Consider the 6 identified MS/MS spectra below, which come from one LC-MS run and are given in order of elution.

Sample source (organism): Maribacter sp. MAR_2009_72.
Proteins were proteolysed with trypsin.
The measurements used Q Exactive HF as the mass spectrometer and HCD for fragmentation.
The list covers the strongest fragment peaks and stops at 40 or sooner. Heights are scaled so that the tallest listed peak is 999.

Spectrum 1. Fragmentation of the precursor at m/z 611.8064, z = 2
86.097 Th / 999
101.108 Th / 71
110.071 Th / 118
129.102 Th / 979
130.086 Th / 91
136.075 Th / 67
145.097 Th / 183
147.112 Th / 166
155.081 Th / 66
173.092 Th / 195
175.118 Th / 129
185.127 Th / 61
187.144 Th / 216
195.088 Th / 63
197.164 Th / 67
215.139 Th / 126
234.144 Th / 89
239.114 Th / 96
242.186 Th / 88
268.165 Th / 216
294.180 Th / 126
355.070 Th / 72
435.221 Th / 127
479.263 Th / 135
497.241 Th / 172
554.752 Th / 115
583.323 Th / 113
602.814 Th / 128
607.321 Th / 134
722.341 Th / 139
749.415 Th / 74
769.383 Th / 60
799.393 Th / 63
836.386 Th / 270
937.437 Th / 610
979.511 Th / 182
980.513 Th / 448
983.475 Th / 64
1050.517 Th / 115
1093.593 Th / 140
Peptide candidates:
1. ATITNDQGQFK: firm
Peak labels: y_1 147.112, y_2 294.180, y_4 479.263, y_5 607.321, y_6 722.341, y_7 836.386, y_8 937.437, y_9 1050.517, b_2 173.092, y_1-H2O 129.102, y_1-NH3 130.086, b_2-H2O 155.081, b_3-H2O 268.165, a_2 145.097, int(TI-CO) 187.144, int(TI) 215.139, immonium L/I 86.097, immonium K 101.108

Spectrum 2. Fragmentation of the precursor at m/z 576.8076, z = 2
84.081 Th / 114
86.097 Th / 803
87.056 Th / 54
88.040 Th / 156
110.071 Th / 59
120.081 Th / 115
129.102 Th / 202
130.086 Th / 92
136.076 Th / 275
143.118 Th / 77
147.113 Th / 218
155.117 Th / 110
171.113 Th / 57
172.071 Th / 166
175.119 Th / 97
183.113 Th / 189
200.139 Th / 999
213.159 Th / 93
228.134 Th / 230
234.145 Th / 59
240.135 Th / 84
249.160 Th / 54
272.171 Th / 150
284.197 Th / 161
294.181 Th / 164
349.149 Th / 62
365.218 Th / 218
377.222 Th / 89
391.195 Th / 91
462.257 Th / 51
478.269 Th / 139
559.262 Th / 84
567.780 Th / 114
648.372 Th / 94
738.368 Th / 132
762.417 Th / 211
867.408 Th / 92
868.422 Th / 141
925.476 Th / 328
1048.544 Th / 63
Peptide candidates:
1. NLYNAVTMVK: firm
Peak labels: y_1 147.113, y_3 377.222, y_4 478.269, y_6 648.372, y_7 762.417, y_8 925.476, b_2 228.134, b_3 391.195, y_1-H2O 129.102, y_1-NH3 130.086, a_1 87.056, a_2 200.139, int(AV-CO) 143.118, int(AV) 171.113, int(YNA) 349.149, immonium K-NH3 84.081, immonium L/I 86.097, immonium Y 136.076

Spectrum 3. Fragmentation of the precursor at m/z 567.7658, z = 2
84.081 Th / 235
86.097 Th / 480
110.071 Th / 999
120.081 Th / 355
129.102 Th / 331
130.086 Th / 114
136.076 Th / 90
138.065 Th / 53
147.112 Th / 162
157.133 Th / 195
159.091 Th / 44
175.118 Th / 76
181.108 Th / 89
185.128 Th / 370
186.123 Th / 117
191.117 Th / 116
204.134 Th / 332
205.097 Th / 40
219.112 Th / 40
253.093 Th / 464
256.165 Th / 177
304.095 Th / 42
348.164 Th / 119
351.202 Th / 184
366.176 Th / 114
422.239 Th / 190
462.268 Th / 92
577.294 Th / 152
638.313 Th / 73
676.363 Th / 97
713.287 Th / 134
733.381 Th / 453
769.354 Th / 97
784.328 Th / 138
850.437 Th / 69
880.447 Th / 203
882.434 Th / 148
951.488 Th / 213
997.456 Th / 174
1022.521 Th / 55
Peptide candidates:
1. HDLMTDAFGK: firm
Peak labels: y_1 147.112, y_2 204.134, y_3 351.202, y_4 422.239, y_6 638.313, y_7 769.354, y_8 882.434, y_9 997.456, b_2 253.093, b_3 366.176, b_6 713.287, b_7 784.328, y_1-H2O 129.102, y_1-NH3 130.086, y_2-H2O 186.123, b_3-H2O 348.164, int(AF-CO) 191.117, int(FG) 205.097, int(AF) 219.112, immonium K-NH3 84.081, immonium L/I 86.097, immonium H 110.071, immonium F 120.081

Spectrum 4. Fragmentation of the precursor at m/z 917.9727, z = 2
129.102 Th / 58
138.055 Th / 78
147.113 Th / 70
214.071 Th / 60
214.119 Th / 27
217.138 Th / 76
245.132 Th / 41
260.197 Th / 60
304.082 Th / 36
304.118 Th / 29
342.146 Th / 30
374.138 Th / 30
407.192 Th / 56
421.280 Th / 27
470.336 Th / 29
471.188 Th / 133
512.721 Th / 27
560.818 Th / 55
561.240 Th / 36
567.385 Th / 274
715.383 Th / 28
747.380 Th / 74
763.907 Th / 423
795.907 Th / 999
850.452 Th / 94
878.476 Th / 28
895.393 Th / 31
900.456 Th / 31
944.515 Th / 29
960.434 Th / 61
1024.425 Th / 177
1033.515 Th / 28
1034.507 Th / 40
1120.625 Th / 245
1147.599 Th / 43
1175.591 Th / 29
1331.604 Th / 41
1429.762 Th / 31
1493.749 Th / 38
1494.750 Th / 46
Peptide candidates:
1. MLPPM[Oxidation]EPPTEEPPIIK: good
Peak labels: y_1 147.113, y_2 260.197, y_4 470.336, y_5 567.385, y_10 1120.625, y_10^2+ 560.818, y_13 1493.749, y_13^2+ 747.380, y_14^2+ 795.907, b_2 245.132, y_1-H2O 129.102, y_13-CH4SO 1429.762, y_13-CH4SO^2+ 715.383, y_14-CH4SO^2+ 763.907, a_2 217.138, int(PPM[Oxidation]) 342.146, int(PM[Oxidation]E) 374.138, int(PPII) 421.280, int(PPM[Oxidation]E) 471.188, y_13 13C 1494.750

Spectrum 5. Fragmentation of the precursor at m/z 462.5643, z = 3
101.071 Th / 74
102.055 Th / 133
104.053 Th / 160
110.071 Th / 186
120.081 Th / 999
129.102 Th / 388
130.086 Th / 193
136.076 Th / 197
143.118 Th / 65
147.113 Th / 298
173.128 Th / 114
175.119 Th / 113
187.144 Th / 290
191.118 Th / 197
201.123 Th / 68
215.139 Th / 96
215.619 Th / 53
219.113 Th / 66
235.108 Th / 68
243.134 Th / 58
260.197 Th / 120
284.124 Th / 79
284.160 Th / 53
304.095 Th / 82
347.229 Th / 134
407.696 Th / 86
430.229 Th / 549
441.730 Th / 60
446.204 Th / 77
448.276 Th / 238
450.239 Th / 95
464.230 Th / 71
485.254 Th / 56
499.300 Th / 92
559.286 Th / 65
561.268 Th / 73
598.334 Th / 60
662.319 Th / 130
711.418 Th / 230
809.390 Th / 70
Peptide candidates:
1. AGTYALFTMPGEK: good
Peak labels: y_1 147.113, y_4 430.229, y_4^2+ 215.619, y_5 561.268, y_6 662.319, y_7 809.390, y_1-H2O 129.102, y_1-NH3 130.086, b_5-H2O 446.204, b_6-H2O 559.286, a_2 101.071, int(YA) 235.108, int(PGE) 284.124, immonium E 102.055, immonium M 104.053, immonium F 120.081, immonium Y 136.076

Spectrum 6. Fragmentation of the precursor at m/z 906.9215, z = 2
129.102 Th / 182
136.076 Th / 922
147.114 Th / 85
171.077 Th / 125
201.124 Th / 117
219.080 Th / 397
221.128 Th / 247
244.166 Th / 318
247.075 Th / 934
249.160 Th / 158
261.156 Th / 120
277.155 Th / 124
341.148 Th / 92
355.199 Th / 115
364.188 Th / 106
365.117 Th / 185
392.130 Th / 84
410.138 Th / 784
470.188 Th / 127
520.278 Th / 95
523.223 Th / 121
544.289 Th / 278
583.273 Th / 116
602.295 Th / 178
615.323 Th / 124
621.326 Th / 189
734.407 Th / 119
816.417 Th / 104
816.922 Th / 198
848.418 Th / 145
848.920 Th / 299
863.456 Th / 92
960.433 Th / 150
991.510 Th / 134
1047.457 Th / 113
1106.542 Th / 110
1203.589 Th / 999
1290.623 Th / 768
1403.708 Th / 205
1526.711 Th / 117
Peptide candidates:
1. DMYLSPDQELTFEPK: firm
Peak labels: y_1 147.114, y_2 244.166, y_4 520.278, y_5 621.326, y_6 734.407, y_7 863.456, y_8 991.510, y_9 1106.542, y_10 1203.589, y_10^2+ 602.295, y_11 1290.623, y_12 1403.708, b_2 247.075, b_3 410.138, b_4 523.223, y_1-H2O 129.102, y_3-H2O 355.199, b_3-H2O 392.130, a_2 219.080, int(LS) 201.124, int(YL-CO) 249.160, int(YL) 277.155, int(PDQ) 341.148, int(YLS) 364.188, int(PDQE) 470.188, int(PDQEL) 583.273, immonium Y 136.076